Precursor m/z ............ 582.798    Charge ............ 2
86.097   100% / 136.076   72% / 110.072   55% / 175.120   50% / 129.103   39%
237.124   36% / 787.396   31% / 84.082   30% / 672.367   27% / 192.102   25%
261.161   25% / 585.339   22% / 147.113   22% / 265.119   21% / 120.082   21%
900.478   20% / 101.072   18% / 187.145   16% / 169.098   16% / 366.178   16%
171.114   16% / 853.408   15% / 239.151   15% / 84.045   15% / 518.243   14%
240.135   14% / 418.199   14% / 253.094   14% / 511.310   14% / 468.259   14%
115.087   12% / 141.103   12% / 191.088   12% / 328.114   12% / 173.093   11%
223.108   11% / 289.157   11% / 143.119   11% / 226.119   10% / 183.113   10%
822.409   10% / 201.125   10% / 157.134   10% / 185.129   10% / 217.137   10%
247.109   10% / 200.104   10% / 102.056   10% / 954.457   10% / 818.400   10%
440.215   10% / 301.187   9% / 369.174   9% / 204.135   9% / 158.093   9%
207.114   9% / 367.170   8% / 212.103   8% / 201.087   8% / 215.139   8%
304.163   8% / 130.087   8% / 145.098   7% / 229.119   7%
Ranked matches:
1. YTIDSPQNVK 0.99
PTMs: none; Backbone bonds with an ion: 5 of 9; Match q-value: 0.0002; Protein's organism: Streptomyces rimosus; Measured neutral mass: 1163.581 Da; Residues the ladder does not order: Y1-T2, P6-V9
Peak assignments: [(147.113, "y1"), (585.339, "y5"), (672.367, "y6"), (787.396, "y7"), (900.478, "y8"), (265.119, "b2"), (129.103, "y1-H2O"), (130.087, "y1-NH3"), (247.109, "b2-H2O"), (237.124, "a2"), (84.045, "Q-NH3 immonium"), (84.082, "K-NH3 immonium"), (86.097, "L/I immonium"), (101.072, "Q immonium"), (136.076, "Y immonium")]

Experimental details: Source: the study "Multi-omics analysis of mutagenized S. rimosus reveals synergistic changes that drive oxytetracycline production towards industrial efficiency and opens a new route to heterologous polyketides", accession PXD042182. Source organism: Streptomyces rimosus subsp. rimosus. Conditions of this sample: material: cells. Proteolysis: trypsin. These spectra were measured on Q Exactive HF. Multiply charged fragments may be listed at their singly charged m/z, since the data were charge-deconvoluted.